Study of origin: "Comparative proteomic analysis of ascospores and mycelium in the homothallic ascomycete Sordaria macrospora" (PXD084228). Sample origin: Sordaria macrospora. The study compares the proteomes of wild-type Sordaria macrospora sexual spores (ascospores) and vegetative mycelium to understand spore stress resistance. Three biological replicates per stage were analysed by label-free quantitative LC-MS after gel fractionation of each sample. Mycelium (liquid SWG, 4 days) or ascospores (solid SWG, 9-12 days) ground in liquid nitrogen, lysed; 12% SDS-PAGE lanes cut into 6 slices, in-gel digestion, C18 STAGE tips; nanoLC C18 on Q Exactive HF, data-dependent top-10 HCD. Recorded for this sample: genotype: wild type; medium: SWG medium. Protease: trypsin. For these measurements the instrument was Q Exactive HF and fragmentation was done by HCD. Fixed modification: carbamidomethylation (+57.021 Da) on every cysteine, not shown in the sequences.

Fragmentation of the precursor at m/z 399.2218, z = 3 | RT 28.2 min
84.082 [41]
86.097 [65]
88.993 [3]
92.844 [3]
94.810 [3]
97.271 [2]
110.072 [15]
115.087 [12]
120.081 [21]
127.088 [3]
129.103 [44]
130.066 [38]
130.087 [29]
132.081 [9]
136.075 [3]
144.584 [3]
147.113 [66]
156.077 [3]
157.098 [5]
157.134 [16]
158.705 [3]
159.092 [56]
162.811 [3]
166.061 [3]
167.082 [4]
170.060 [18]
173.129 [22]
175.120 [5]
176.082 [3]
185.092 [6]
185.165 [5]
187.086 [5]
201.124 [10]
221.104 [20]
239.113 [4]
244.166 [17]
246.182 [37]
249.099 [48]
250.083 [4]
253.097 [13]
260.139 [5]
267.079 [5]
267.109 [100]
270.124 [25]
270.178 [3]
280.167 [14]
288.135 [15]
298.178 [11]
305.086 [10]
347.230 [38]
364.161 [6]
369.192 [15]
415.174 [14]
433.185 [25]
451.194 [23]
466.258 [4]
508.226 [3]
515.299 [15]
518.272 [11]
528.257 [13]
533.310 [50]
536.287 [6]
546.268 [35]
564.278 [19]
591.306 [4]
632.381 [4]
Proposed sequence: EHPSLVWTVK
Match confidence: 0.99
Could also be: none close
Precursor error: +3.2 ppm | Explained intensity: 74% | Bonds covered: 8 of 9 | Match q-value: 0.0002 | Source protein: N-acetyltransferase domain-containing protein (SMACR_01258, A0A8S8ZUM6) | Protein's organism: Sordaria macrospora | Neutral mass: 1194.644 Da
Fragment ions: y1 = 147.113; y2 = 246.182; y3 = 347.230; y4 = 533.310; y5 = 632.381; b2 = 267.109; b3 = 364.161; b4 = 451.194; b5 = 564.278; y1-H2O = 129.103; y1-NH3 = 130.087; y4-H2O = 515.299; b2-H2O = 249.099; b4-H2O = 433.185; b5-H2O = 546.268; a2 = 239.113; a5 = 536.287; internal-PS-CO = 157.098; internal-PS-H2O = 167.082; internal-SL-CO = 173.129; internal-PS = 185.092; internal-SL = 201.124; internal-WT-CO = 260.139; internal-WT-H2O = 270.124; internal-PSL-H2O = 280.167; internal-WT = 288.135; internal-PSL = 298.178; K-NH3 immonium = 84.082; L/I immonium = 86.097; H immonium = 110.072; W immonium = 159.092